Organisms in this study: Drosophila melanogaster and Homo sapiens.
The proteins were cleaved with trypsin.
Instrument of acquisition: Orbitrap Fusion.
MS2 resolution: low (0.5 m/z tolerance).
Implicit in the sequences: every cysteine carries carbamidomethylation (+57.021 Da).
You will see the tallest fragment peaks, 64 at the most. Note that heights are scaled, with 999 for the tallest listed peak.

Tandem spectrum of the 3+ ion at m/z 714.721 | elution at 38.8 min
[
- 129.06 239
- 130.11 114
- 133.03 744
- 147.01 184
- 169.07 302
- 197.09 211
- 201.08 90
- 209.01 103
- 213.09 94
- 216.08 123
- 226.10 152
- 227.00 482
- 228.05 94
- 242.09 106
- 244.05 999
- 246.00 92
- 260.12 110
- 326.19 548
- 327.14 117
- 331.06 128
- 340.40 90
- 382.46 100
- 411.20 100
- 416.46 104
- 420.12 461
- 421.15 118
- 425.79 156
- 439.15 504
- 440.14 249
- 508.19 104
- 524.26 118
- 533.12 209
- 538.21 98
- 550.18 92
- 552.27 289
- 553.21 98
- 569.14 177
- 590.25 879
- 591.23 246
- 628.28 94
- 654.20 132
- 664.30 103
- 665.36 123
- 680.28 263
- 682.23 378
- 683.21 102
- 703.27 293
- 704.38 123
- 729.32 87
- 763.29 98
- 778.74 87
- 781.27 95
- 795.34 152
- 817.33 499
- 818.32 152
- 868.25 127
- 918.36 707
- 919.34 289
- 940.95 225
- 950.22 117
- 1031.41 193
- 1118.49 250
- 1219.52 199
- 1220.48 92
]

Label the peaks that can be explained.
y1 at 147.01; b2-NH3 at 227.00; y2-H2O at 242.09; b2 at 244.05; y2 at 260.12; y3 at 420.12; y3 isotope at 421.15; y4 at 533.12; b5 at 569.14; y5 at 590.25; y5 isotope at 591.23; a6 or b12-H2O 2+ at 654.20; b6-H2O at 664.30; b6 at 682.23; b6 isotope at 683.21; y6 at 703.27; y6 isotope at 704.38; b7 at 795.34; y7 at 817.33; y7 isotope at 818.32; y8 at 918.36; y8 isotope at 919.34; y17-H2O 2+ at 940.95; y17 2+ at 950.22; y9 at 1031.41; y10 at 1118.49; y11 at 1219.52; y11 isotope at 1220.48

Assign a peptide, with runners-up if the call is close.
DQPVELLQTSLTNLGICIK
Probability: 99%
Next best: none in contention

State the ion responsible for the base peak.
m/z 244.05 is labelled b2, which refers to the first 2 residues (DQ), charge 1+.

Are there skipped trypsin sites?
Count: 0.

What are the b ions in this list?
b2, b5, b6 and b7.